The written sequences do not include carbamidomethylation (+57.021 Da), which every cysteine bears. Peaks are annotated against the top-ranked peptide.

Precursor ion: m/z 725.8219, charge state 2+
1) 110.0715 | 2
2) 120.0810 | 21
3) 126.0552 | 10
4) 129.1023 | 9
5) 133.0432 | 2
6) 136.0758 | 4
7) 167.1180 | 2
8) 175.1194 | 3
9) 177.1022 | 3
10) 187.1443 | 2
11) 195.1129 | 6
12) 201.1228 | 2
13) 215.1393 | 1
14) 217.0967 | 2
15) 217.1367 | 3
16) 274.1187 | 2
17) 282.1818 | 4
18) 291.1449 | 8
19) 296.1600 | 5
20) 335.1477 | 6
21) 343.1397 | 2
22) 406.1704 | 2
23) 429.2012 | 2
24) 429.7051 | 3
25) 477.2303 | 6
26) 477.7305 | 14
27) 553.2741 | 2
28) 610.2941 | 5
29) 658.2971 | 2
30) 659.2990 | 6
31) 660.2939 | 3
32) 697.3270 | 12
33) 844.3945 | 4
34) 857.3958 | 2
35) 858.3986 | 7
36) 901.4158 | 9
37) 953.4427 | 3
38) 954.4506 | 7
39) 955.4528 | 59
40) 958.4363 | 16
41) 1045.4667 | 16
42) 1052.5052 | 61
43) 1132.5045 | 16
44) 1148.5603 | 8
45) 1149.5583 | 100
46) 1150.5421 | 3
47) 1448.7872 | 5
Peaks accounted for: 175.1194 is y1 | 553.2741 is y5 | 610.2941 is y6 | 697.3270 is y7 | 844.3945 is y8 | 901.4158 is y9 | 958.4363 is y10 | 1045.4667 is y11 | 1132.5045 is y12 | 406.1704 is b5 | 660.2939 is y14-NH3 2+ | 120.0810 is immonium F
Likeliest peptide: GGGFSSGGFSGGSFSR [confident, 99%]
Mods: none | Intensity explained: 23% | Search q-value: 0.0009 | Precursor neutral mass: 1449.629 Da | Peptide ends: one end was not made by the enzyme | Order taken from the database: G1-F4, G12-S15

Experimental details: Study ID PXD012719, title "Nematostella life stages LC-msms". Source species: Nematostella vectensis. For digestion, trypsin was used. The measurements were made on Q Exactive. Multiply charged fragments may be listed at their singly charged m/z, since the data were charge-deconvoluted.